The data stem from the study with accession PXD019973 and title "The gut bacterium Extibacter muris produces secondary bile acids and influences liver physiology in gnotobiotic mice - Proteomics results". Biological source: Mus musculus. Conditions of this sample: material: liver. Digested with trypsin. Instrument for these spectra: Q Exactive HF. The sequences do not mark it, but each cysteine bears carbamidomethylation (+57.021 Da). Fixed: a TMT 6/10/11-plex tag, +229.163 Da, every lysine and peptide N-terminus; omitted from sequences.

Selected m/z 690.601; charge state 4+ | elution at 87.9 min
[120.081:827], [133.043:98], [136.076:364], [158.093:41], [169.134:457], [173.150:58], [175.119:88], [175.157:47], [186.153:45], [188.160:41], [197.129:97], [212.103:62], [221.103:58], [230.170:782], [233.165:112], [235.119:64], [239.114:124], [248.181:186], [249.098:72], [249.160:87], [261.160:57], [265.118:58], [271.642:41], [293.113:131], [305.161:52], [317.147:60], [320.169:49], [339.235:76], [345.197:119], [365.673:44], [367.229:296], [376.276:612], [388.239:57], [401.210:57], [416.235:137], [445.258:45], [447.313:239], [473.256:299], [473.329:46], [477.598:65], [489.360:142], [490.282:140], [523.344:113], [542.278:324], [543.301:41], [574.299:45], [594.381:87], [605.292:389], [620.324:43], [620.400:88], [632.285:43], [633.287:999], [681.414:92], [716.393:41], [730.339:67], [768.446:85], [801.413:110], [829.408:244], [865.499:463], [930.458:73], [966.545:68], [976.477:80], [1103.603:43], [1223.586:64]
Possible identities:
1. DAGCPVFLYEFQHTPSSFAK (near certain, 99%)
Theoretical neutral mass: 2758.3831 Da
Cleavages seen: 15 of 19
Stretches of unproven order: L8-Q12
What each peak is:
| m/z | ion |
|---|---|
| 376.276 | y1 +K |
| 447.313 | y2 +A |
| 594.381 | y3 +F |
| 681.414 | y4 +S |
| 768.446 | y5 +S |
| 865.499 | y6 +P |
| 966.545 | y7 +T |
| 1103.603 | y8 +H |
| 345.197 | b1 +D |
| 416.235 | b2 +A |
| 473.256 | b3 +G |
| 633.287 | b4 +C |
| 730.339 | b5 +P |
| 829.408 | b6 +V |
| 976.477 | b7 +F |
| 543.301 | y8-H2O++ |
| 388.239 | a2 |
| 445.258 | a3 |
| 605.292 | a4 |
| 801.413 | a6 |
| 169.134 | internal-PV-CO |
| 197.129 | internal-PV |
| 221.103 | internal-HT-H2O |
| 233.165 | internal-FL-CO |
| 239.114 | internal-HT |
| 261.160 | internal-FL |
| 265.118 | internal-YE-CO |
| 293.113 | internal-YE |
| 120.081 | immonium F |
| 133.043 | immonium C(cam) |
| 136.076 | immonium Y |
| 230.170 | whole tag |